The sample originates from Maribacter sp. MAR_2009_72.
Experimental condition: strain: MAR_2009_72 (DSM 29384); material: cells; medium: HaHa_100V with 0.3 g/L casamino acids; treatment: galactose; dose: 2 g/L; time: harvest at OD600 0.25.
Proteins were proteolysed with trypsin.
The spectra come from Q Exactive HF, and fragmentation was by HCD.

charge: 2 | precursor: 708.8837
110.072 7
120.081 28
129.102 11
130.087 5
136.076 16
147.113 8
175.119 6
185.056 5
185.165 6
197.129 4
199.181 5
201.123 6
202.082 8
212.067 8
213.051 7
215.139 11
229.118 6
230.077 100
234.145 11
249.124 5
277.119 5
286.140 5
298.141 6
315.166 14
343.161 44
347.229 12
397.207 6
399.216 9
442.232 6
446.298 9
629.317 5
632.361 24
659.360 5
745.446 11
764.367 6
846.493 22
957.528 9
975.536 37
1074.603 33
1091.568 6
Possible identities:
- DNIVETLGEVLSK - 0.99
Calculated mass: 1415.7508 Da
Matched intensity: 76%
Bond coverage: 10 of 12
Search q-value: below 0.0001
Order taken from the database: D1-N2, G8-E9
Fragment matches: 129.10 y1-H2O, 130.09 y1-NH3, 147.11 y1, 197.13 internal TL-H2O, 201.12 internal LS, 202.08 a2, 212.07 b2-H2O, 213.05 b2-NH3, 215.14 internal TL, 229.12 internal VE, 230.08 b2, 234.15 y2, 286.14 internal GEV, 315.17 a3, 343.16 b3, 347.23 y3, 442.23 b4, 446.30 y4, 632.36 y6, 745.45 y7, 846.49 y8, 957.53 y9-H2O, 975.54 y9, 1074.60 y10